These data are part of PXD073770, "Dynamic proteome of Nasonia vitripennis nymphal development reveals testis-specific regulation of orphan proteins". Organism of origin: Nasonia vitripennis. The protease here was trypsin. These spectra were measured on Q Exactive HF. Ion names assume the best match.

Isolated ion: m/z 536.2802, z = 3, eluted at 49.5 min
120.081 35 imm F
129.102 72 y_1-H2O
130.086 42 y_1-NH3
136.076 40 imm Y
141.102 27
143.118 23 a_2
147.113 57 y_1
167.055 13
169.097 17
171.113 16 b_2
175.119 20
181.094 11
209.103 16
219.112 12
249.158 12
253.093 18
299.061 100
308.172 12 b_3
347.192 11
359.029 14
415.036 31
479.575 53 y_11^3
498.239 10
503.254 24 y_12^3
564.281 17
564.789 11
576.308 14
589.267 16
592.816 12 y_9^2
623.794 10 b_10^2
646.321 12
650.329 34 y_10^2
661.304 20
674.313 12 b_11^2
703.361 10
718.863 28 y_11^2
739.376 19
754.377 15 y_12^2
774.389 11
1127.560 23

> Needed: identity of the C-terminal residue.
K (lysine).

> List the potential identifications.
VAHDYEFLRDTLK (99%)
Probable second peptide in the scan: APPTLPQQLYDAHR, charge 3, m/z 536.28; its peaks: 169.10 b_2, 175.12 y_1, 498.24 y_4, 661.30 y_5, 774.39 y_6, 1127.56 y_9